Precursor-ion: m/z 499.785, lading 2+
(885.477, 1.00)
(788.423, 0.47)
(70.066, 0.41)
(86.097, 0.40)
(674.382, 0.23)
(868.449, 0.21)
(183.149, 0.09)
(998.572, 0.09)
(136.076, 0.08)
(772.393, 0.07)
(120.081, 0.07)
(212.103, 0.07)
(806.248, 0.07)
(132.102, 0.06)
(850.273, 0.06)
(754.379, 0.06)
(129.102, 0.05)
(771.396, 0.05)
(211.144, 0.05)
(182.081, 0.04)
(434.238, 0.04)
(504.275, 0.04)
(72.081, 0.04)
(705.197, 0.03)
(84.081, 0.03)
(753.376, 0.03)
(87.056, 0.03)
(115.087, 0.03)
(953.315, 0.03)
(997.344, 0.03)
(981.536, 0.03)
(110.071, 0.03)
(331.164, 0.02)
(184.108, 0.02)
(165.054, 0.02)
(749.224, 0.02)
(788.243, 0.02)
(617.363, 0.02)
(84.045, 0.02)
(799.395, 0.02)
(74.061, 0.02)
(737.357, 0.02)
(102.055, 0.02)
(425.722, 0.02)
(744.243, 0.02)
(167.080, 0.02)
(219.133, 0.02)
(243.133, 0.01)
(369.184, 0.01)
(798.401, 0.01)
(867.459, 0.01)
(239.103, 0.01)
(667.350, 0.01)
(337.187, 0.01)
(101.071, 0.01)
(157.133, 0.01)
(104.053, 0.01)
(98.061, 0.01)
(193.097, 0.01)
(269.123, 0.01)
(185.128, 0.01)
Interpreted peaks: immonium P 70.066, immonium E-H2O 84.045, immonium L/I 86.097, immonium N 87.056, immonium E 102.055, y1 132.102, a2 183.149, internal-PN-CO 184.108, b2 211.144, internal-PN 212.103, y2 219.133, internal-PNG 269.123, b8-NH3++ 425.722, b8++ 434.238, y5 617.363, b6 667.350, y6 674.382, y7-NH3 771.396, y7 788.423, b8 867.459, y8-NH3 868.449, y8 885.477
Proposed peptides:
* LPNGERLSL (0.65)
* LPNGLRESI (0.20)
Observed mass: 997.555 Da

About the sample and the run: Source organism: Homo sapiens. Tissue or cell lysis in CHAPS buffer, MHC I immunoprecipitation with W6/32 antibody beads, acid elution, C18 stage-tip peptide isolation; nanoLC-MS/MS on Orbitrap (Q Exactive HF / HF-X), positive mode, data-dependent acquisition. Note that the peptides were measured with no protease digestion.